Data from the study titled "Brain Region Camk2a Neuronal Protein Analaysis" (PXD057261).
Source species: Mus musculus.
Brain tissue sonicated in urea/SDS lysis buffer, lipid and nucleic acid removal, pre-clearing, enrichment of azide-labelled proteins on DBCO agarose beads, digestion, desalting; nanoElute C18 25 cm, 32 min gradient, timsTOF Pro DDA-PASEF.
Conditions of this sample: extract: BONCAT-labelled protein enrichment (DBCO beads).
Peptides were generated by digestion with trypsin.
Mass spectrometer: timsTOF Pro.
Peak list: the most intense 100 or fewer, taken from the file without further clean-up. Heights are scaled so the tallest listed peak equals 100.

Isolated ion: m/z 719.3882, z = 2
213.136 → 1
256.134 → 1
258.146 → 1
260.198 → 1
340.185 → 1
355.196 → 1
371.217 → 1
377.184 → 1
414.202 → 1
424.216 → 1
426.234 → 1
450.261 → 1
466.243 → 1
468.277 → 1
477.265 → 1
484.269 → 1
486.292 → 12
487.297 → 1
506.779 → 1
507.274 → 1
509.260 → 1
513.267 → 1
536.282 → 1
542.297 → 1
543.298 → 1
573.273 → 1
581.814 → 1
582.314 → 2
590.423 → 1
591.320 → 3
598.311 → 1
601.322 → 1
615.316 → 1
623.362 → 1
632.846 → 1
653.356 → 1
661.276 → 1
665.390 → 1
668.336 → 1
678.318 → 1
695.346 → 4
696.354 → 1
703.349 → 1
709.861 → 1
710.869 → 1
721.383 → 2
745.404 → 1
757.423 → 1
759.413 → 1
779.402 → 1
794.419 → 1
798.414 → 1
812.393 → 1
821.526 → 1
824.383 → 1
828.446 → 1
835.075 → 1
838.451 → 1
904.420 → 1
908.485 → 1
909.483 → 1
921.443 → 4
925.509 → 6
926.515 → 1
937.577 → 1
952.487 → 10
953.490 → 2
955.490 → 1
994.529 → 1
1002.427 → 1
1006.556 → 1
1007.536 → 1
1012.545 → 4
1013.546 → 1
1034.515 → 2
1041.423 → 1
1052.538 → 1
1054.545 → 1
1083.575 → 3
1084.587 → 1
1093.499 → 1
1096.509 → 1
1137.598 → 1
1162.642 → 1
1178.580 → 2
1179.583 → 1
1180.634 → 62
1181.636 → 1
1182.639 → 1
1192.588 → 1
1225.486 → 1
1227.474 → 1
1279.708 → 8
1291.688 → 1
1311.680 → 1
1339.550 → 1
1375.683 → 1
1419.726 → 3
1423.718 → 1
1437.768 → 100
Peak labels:
258.146	b3
260.198	y2
340.185	int. PEL
355.196	b4
426.234	b5
468.277	y4-H2O
486.292	y4
487.297	y4+i
506.779	y9^2
513.267	b6
542.297	y10^2
581.814	y11-H2O^2
582.314	y11-NH3^2
601.322	y5
710.869	precursor-NH3^2
757.423	y6
908.485	y8-NH3
925.509	y8
926.515	y8+i
952.487	b10
953.490	b10+i
994.529	y9-H2O
1012.545	y9
1013.546	y9+i
1083.575	y10
1084.587	y10+i
1178.580	b12
1179.583	b12+i
1180.634	y11
1181.636	y11+i
1182.639	y11+2i
1279.708	y12
1437.768	precursor
Best candidate: SAVPASPARDPELK
Match probability: 0.99
Runners-up: nothing close
Mods: none | Molecular formula: C62H104N18O21 | Theoretical neutral mass: 1436.7623 Da | Mass error: -0.3 ppm | Share of listed intensity explained: 84% | Bonds covered: 9 of 13 | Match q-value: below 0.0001 | Protein match: Distal membrane-arm assembly complex protein 1 (Dmac1, Q9CQ00) | Position in protein: 31-44